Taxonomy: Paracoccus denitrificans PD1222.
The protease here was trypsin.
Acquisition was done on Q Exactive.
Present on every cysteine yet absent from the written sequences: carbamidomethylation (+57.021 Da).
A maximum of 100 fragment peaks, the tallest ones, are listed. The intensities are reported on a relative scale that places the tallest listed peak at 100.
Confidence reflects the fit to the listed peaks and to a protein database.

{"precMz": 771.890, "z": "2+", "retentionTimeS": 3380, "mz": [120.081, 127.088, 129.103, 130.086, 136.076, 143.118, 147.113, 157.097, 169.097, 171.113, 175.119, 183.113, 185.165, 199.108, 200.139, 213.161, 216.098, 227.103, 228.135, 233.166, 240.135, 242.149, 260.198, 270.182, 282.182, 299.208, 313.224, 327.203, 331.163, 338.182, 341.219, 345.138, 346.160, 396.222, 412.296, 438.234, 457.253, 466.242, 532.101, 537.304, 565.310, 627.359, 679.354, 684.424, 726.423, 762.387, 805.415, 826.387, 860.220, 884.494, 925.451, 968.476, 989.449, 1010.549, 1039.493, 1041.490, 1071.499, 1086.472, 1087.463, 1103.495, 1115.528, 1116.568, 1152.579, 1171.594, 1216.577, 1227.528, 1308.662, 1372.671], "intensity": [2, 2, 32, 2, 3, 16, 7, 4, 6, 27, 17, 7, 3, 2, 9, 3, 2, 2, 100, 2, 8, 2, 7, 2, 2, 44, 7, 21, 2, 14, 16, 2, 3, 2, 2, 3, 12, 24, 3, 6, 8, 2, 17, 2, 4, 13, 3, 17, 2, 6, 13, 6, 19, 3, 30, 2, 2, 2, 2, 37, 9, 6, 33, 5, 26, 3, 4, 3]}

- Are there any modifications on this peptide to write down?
  Yes. Modification entry: oxidation on M8.

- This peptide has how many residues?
  It has 13 residues.

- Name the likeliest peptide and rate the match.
  VAGVLNYM(+15.99)NVQYR
Match probability: 99%

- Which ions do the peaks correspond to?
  [(129.10, "internal GV-CO"), (136.08, "immonium Y"), (143.12, "a_2"), (157.10, "internal GV"), (171.11, "b_2"), (175.12, "y_1"), (185.17, "internal VL-CO"), (200.14, "a_3"), (213.16, "internal VL"), (228.14, "b_3"), (270.18, "internal GVL"), (299.21, "a_4"), (327.20, "b_4"), (338.18, "y_2"), (341.22, "internal AGVL"), (466.24, "y_3"), (537.30, "b_6-NH3"), (565.31, "y_4"), (679.35, "y_5"), (762.39, "y_6-CH4SO"), (826.39, "y_6"), (925.45, "y_7-CH4SO"), (989.45, "y_7"), (1039.49, "y_8-CH4SO"), (1086.47, "y_8-NH3"), (1103.50, "y_8"), (1152.58, "y_9-CH4SO"), (1216.58, "y_9"), (1372.67, "y_11")]

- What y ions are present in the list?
  y1, y2, y3, y4, y5, y6, y7, y8, y9 and y11.

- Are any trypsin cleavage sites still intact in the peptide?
  No.

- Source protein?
  Glutaredoxin (Pden_1392, A1B1U9), residues 36 to 48.